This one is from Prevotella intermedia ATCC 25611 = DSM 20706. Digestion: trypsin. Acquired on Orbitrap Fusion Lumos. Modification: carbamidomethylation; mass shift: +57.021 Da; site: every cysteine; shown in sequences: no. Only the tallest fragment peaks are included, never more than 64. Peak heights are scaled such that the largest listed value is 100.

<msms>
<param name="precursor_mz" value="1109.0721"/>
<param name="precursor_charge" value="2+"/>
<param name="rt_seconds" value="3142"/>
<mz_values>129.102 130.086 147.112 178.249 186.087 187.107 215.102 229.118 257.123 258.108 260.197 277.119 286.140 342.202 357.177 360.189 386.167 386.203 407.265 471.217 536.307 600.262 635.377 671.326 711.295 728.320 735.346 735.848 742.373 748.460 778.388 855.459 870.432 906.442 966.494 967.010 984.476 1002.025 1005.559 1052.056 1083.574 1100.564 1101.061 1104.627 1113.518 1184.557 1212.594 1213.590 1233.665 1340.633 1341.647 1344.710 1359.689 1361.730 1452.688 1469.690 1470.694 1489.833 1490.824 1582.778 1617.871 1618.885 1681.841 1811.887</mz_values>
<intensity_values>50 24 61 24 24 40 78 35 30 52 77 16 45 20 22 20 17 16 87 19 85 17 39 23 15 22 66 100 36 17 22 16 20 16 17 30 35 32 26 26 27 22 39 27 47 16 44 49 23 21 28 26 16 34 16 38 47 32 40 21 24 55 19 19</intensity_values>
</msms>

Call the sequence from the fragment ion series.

The precursor appears at m/z 1109.0721 with charge 2+; its neutral mass is 2216.130 Da.

y series, read from the C-terminus, starting from water plus a proton (19.018):
y1 147.112: +128.094 = K
y2 260.197: +113.085 = L/I
y3 407.265: +147.068 = F
y4 536.307: +129.042 = E
y5 635.377: +99.070 = V
y6 748.460: +113.083 = L/I
y8 1005.559: +257.099 = a gap that may be A + W, or C(+57.02) + P, or E + Q (this step gives no order)
y9 1104.627: +99.068 = V
y10 1233.665: +129.038 = E
y11 1361.730: +128.065 = Q
y12 1489.833: +128.103 = K
From the final y ion to the whole peptide (MH+): 727.30 = an open gap

b ions in order from the N-terminus, measured from a proton (1.007):
b2 215.102: +214.095 = a gap that may be D + V (this step gives no order)
b3 286.140: +71.038 = A
b5 471.217: +185.077 = a gap that may be A + N, or G + Q (this step gives no order)
b6 600.262: +129.045 = E
b ion 728.320: +128.058 = a gap that may be Q, or A + G (this step gives no order)
b ion 984.476: +256.156 = a gap that may be K + Q (this step gives no order)
b ion 1113.518: +129.042 = E
b ion 1212.594: +99.076 = V
b ion 1340.633: +128.039 = Q
b ion 1469.690: +129.057 = E
b ion 1582.778: +113.088 = L/I
b ion 1681.841: +99.063 = V

These steps get as far as [gap 214.095]A[gap 185.077]E[gap 128.058]KQEVQELVEFLK, leaving the gaps open. Any L could be I.

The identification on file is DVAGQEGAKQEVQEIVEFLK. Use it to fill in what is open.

Gap 214.095 -> DV (214.095)
Gap 185.077 -> GQ (185.080)
Gap 128.058 -> GA (128.059)
Total: 2216.132 Da calculated, 2216.130 Da from the precursor.

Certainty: 0.99
Fragment assignments: 147.112 = y1, 260.197 = y2, 407.265 = y3, 536.307 = y4, 635.377 = y5, 748.460 = y6, 1005.559 = y8, 1104.627 = y9, 1233.665 = y10, 1361.730 = y11, 1489.833 = y12, 1617.871 = y14, 1002.025 = y18²⁺, 215.102 = b2, 286.140 = b3, 471.217 = b5, 600.262 = b6, 728.320 = b8, 984.476 = b10, 1113.518 = b11, 1212.594 = b12, 1340.633 = b13, 1469.690 = b14, 735.346 = b14²⁺, 1582.778 = b15, 1681.841 = b16, 129.102 = y1-H2O, 130.086 = y1-NH3, 1344.710 = y11-NH3, 711.295 = b8-NH3, 187.107 = a2, 1100.564 = prec-NH3²⁺, 186.087 = internal GQ, 229.118 = internal EV, 257.123 = internal AGQ, 258.108 = internal QE, 277.119 = internal EF, 342.202 = internal EIV, 357.177 = internal QEV, 386.167 = internal AGQE, 386.203 = internal KQE, 735.848 = b14²⁺ M+1, 1101.061 = prec-NH3²⁺ M+1, 1213.590 = b12 M+1, 1341.647 = b13 M+1, 1470.694 = b14 M+1, 1490.824 = y12 M+1